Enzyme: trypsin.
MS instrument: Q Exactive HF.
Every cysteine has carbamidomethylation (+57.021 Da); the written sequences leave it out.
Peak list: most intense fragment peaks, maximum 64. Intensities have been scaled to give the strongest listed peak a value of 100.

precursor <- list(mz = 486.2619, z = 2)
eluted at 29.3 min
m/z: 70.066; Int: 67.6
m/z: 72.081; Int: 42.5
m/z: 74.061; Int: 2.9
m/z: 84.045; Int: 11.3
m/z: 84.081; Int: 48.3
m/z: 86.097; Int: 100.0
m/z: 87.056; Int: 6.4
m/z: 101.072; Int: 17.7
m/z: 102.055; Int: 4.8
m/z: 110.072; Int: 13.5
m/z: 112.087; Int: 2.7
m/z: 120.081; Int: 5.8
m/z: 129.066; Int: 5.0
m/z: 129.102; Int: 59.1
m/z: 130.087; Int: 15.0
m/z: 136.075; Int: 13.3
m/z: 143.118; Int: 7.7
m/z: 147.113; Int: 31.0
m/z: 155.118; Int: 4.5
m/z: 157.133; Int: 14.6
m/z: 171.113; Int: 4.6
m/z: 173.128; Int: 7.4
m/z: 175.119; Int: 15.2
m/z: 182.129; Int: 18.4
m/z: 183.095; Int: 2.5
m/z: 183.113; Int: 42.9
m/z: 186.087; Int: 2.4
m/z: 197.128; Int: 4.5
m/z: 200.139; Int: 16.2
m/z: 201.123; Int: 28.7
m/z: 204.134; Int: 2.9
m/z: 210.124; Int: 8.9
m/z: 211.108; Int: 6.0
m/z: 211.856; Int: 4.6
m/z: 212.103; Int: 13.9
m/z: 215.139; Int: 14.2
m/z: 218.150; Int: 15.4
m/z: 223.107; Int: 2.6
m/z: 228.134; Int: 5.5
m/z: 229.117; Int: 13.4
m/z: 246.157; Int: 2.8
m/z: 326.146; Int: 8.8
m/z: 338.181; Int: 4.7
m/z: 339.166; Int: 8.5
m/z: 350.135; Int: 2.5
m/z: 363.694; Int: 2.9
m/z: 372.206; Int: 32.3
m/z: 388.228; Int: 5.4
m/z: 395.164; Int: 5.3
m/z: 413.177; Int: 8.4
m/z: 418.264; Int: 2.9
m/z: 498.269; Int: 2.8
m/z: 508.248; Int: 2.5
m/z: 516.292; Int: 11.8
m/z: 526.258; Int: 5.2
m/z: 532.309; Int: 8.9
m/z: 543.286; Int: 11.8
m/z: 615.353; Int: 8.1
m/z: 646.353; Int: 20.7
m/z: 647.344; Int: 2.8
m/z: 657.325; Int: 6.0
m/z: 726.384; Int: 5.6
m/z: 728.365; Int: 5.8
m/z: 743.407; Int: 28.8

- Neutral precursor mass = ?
  970.509 Da, from (m/z − 1.00728) × 2.

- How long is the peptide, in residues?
  Residues: 9.

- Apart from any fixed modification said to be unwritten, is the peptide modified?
  No, none to report.

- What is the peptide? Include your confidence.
  LDPNNSLAK
Estimated confidence: secure, 99%

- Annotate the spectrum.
  70.066: imm(P)
84.081: imm(K-NH3)
86.097: imm(L/I)
87.056: imm(N)
129.102: y1-H2O
130.087: y1-NH3
147.113: y1
200.139: y2-H2O
201.123: a2
211.108: b2-H2O
212.103: int(PN)
218.150: y2
229.117: b2
326.146: int(PNN)
363.694: y7-NH3++
372.206: y7++
413.177: int(PNNS)
418.264: y4
526.258: int(PNNSL)
532.309: y5
646.353: y6
726.384: y7-NH3
743.407: y7

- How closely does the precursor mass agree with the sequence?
  Theory gives m/z 486.2615; the error is then +0.9 ppm.

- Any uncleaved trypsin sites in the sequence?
  Zero.

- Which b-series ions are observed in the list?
  b2.